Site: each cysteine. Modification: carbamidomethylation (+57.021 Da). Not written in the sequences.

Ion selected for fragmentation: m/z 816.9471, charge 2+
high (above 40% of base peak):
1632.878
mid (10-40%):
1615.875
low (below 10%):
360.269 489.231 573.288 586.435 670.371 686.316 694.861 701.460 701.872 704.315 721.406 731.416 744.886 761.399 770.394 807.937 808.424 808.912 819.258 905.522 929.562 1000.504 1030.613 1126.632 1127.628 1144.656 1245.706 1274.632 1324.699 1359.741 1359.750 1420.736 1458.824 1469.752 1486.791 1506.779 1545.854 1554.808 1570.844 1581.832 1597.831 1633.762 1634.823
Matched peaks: 586.435 (y5); 701.460 (y6 +D); 929.562 (y8 +LD); 1030.613 (y9 +T); 1144.656 (y10 +N); 1245.706 (y11 +T); 1359.750 (y12 +N); 1458.824 (y13 +V); 1545.854 (y14 +S); 489.231 (b5); 704.315 (b7 +NT); 1274.632 (b12); 1486.791 (b14 +LV); 1126.632 (y10-H2O); 1127.628 (y10-NH3); 721.406 (y13-NH3++); 686.316 (b7-H2O); 1469.752 (b14-NH3); 807.937 (precursor-H2O++); 808.424 (precursor-NH3++); 1632.878 (precursor)
Proposed sequence: SSVNTNTLDDKVLVK (99%)
Elemental formula: C69H121N19O26 | Calculated mass: 1631.8730 Da | Intensity explained: 72% | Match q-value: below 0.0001 | Protein match: Glutamate--tRNA ligase (gltX, A0A3M7TM37) | Taxon: Chryseobacterium nematophagum | Precursor neutral mass: 1631.880 Da | Residues the ladder does not order: L8-D9, K11-V12, L13-V14

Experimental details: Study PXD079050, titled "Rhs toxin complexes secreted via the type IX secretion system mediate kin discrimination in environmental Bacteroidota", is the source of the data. The sample was taken from Chryseobacterium nematophagum. Recorded for this sample: material: culture supernatant (secreted proteins); time: overnight culture; extract: TCA precipitation. The digest was prepared with trypsin. The spectra were recorded on timsTOF HT.